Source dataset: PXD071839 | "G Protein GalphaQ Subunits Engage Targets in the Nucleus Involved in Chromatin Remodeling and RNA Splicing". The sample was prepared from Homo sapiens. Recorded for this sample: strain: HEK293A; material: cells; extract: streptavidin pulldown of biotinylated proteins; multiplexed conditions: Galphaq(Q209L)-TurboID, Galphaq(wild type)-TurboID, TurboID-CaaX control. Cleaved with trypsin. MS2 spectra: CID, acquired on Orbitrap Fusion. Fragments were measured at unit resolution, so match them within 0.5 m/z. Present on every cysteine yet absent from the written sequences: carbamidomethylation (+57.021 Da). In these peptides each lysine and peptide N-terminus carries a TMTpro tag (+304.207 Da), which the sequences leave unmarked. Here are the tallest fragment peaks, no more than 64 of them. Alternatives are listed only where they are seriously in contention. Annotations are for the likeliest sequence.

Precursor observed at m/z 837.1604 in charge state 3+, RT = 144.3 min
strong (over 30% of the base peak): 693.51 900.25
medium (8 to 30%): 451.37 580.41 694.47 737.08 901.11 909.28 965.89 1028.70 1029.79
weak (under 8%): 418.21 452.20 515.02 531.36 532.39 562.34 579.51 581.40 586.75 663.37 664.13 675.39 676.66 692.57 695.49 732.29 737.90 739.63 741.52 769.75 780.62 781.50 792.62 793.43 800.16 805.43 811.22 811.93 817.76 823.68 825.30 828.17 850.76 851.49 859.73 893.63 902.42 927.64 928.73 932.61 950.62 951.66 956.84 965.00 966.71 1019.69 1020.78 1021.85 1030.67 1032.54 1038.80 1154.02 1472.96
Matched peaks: 451.37 = y1 | 452.20 = y1 isotope | 531.36 = b2 | 532.39 = b2 isotope | 562.34 = y2-H2O | 580.41 = y2 | 581.40 = y2 isotope | 663.37 = b10++ | 693.51 = y3 | 694.47 = y3 isotope | 737.08 = b11++ | 780.62 = b12++ | 792.62 = y4 | 800.16 = b13-H2O++ | 859.73 = b14++ | 893.63 = y5 | 900.25 = b15-H2O++ | 909.28 = b15++ | 927.64 = b6 | 928.73 = b6 isotope | 950.62 = y6 | 951.66 = y6 isotope | 965.89 = b16++ | 1019.69 = y7-H2O | 1020.78 = y7-H2O isotope | 1028.70 = b7 | 1472.96 = b11
Possible peptides: {"LLPLSVTPEAFSGTVIEK": "99%"}
Mods: only the fixed ones
Intensity explained: 69%
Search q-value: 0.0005
Protein: Unconventional prefoldin RPB5 interactor 1 (URI1, O94763)
Protein's organism: Homo sapiens
Observed mass: 2508.459 Da
Order not shown by the fragments: L1-L2, P3-V6, P8-A10